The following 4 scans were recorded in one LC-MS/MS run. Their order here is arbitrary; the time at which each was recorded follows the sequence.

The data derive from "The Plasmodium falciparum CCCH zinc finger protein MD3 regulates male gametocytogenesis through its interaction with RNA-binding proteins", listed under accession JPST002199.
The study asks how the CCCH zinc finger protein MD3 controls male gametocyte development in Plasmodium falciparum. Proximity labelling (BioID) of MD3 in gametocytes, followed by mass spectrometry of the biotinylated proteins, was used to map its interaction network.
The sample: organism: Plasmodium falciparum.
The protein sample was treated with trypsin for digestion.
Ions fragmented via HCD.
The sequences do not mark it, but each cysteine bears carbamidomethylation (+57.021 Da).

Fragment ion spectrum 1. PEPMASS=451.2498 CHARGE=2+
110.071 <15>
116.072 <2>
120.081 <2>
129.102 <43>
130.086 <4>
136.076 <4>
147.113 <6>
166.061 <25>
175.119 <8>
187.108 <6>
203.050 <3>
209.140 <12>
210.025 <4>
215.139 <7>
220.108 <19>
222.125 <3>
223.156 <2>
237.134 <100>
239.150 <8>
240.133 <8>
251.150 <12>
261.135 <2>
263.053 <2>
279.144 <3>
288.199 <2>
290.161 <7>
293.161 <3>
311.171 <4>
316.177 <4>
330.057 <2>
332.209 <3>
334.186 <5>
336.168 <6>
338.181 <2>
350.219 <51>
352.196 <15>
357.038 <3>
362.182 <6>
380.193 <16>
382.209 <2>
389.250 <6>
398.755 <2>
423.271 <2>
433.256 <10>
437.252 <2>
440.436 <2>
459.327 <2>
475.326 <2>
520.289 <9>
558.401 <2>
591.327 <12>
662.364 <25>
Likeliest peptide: [Gln->pyro-Glu]-QKAAMTLR (99%)
Identified fragments: y1 at 175.119, y2 at 288.199, y3 at 389.250, y4 at 520.289, y5 at 591.327, y6 at 662.364, b2 at 240.133, b3 at 311.171, b4 at 382.209, b2-H2O at 222.125, b3-H2O at 293.161
Eluted at 16.5 min

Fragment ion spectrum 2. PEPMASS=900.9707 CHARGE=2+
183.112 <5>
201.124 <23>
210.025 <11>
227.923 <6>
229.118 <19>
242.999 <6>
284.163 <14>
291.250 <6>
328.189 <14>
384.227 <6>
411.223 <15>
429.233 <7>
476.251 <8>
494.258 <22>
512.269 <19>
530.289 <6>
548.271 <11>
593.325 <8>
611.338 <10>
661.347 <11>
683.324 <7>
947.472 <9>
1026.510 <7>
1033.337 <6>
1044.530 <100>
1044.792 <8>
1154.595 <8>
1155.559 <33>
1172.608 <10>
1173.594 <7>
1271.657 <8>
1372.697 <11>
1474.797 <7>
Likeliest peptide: EVVTTVQPGTQLGESGAK (99%)
Identified fragments: y6 at 548.271, y7 at 661.347, y10 at 947.472, y11 at 1044.530, y12 at 1172.608, y13 at 1271.657, y14 at 1372.697, b2 at 229.118, b3 at 328.189, b4 at 429.233, b5 at 530.289, y11-H2O at 1026.510, y12-H2O at 1154.595, y12-NH3 at 1155.559, b4-H2O at 411.223, b5-H2O at 512.269, b6-H2O at 611.338, a2 at 201.124
Eluted at 25.3 min

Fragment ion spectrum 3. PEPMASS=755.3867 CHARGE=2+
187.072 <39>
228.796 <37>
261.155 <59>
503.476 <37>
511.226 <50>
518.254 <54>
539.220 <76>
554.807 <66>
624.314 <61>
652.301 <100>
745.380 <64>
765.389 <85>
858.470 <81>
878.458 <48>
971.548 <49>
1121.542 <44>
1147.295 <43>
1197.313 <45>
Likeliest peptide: GESQHIILNEQNK (99%)
Identified fragments: y2 at 261.155, y4 at 518.254, y6 at 745.380, y7 at 858.470, y8 at 971.548, y9^2+ at 554.807, b2 at 187.072, b5 at 539.220, b6 at 652.301, b7 at 765.389, b8 at 878.458, b10 at 1121.542, a5 at 511.226
Eluted at 19.3 min

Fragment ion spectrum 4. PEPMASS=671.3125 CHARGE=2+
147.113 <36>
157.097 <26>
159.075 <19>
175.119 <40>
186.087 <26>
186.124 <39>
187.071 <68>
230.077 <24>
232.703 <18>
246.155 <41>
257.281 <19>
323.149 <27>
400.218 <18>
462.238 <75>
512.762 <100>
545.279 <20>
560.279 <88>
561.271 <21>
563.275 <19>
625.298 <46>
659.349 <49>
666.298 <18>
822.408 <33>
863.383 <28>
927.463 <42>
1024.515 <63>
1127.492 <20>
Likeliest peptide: EGMPSSKYPSMK (99%)
Identified fragments: y1 at 147.113, y4 at 462.238, y5 at 625.298, y8 at 927.463, y9 at 1024.515, y9^2+ at 512.762, b2 at 187.071, y7-H2O at 822.408, a2 at 159.075, internal PSSK at 400.218
Eluted at 20.0 min